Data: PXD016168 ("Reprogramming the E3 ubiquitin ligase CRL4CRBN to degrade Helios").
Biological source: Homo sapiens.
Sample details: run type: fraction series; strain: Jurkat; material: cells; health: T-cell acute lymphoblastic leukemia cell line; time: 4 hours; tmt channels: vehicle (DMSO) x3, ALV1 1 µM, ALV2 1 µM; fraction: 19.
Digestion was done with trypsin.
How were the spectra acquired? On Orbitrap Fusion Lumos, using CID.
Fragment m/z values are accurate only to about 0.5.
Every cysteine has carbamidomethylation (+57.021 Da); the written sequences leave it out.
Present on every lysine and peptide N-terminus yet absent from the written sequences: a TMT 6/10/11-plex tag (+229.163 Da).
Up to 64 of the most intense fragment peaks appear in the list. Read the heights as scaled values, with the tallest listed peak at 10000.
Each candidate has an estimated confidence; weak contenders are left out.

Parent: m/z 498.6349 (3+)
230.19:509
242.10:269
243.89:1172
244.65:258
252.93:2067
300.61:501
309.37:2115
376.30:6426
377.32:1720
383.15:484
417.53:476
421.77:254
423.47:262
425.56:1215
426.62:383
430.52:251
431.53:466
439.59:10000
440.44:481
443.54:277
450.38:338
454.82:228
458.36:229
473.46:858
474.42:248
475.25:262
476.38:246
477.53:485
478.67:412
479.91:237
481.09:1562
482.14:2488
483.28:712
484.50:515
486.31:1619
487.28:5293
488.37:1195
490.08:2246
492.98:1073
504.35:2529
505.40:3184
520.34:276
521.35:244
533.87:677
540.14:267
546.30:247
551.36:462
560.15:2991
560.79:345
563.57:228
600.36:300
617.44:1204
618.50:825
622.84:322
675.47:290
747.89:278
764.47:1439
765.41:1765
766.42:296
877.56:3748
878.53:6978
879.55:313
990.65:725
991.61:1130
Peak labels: none made
Best candidate: unknown
Observed mass: 1492.883 Da